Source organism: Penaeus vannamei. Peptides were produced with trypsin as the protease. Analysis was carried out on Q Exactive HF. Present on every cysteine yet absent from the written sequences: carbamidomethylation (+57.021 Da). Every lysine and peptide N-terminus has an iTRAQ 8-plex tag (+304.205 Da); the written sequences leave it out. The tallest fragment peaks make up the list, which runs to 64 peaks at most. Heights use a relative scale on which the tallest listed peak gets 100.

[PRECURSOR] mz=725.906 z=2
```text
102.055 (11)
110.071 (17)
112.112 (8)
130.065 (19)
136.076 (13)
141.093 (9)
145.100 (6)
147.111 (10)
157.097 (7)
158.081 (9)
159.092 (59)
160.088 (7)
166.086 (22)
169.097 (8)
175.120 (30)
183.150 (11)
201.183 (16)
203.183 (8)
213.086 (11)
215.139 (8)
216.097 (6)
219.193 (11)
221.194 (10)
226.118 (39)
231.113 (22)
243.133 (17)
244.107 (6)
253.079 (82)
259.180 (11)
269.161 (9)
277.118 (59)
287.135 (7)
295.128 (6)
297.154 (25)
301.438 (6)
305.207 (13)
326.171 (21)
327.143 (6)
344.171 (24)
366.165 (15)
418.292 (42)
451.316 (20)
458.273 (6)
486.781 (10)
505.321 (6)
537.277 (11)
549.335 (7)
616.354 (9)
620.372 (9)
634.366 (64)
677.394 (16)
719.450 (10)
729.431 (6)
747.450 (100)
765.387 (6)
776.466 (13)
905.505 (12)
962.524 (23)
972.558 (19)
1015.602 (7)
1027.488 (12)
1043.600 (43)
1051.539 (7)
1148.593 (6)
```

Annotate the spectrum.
{"102.055": "imm. E", "166.086": "y1", "226.118": "internal-PAG", "277.118": "y2-H2O", "295.128": "y2", "297.154": "internal-PAGA", "418.292": "b1", "505.321": "b2", "616.354": "b3-H2O", "634.366": "b3", "719.450": "a4", "729.431": "b4-H2O", "747.450": "b4", "972.558": "b7", "1015.602": "a8", "1043.600": "b8"}

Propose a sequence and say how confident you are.
LSEIPAGAIEF, 0.99

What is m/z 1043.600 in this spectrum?
What appears at m/z 1043.600 is b8, namely the first 8 residues (LSEIPAGA), charge 1+.

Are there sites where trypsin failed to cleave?
Missed sites: 0.

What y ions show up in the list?
y1 and y2.

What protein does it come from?
Oplophorus-luciferin 2-monooxygenase non-catalytic subunit (C7M84_004448, A0A423UB44), residues 257 to 267; the same sequence is also encoded elsewhere (other genes: 4).